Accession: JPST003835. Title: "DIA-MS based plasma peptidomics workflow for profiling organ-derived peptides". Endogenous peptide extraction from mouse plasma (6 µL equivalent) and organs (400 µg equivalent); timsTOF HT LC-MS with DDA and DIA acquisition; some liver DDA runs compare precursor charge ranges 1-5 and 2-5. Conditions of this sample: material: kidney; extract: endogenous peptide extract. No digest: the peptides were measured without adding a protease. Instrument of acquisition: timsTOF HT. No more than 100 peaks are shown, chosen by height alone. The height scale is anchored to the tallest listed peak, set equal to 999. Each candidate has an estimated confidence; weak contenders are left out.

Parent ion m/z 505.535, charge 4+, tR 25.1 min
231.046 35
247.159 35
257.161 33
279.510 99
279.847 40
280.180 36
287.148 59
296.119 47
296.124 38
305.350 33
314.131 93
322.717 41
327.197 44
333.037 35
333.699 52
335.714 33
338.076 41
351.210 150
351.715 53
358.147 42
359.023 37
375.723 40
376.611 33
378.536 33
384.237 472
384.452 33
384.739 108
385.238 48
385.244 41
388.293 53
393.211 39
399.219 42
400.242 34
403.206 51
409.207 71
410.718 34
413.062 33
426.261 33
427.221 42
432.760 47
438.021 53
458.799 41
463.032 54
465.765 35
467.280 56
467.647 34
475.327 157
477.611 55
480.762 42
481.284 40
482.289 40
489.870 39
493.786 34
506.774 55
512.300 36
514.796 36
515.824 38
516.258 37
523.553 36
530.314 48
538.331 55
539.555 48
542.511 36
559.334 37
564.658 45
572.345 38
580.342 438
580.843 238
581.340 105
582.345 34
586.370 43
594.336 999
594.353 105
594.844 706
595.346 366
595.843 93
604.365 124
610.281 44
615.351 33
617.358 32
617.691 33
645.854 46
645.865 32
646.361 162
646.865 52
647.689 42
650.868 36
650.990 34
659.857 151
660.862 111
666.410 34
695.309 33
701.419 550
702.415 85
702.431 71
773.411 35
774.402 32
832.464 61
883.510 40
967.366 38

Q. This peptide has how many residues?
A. 17 residues long.

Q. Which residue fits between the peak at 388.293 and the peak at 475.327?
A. Subtraction gives 87.034, which matches the residue mass of serine (S) (87.032).

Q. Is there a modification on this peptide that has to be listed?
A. No reportable modification.

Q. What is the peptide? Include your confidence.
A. FRLPRPPPPEMPESLKK - 0.99

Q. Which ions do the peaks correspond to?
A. 287.148: b2-NH3; 327.197: b5-NH3++; 335.714: b5++; 351.210: y6++; 351.715: y6++ M+1; 375.723: b6-NH3++; 384.237: b6++; 384.739: b6++ M+1; 385.238: b6++ M+2; 385.244: b6++ M+2; 388.293: y3; 400.242: b3-NH3; 427.221: int PESL; 432.760: b7++; 475.327: y4; 481.284: b8++; 594.336: b10++; 604.365: y5; 659.857: b11++; 701.419: y6; 832.464: y7

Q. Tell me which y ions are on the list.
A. y3, y4, y5, y6 and y7.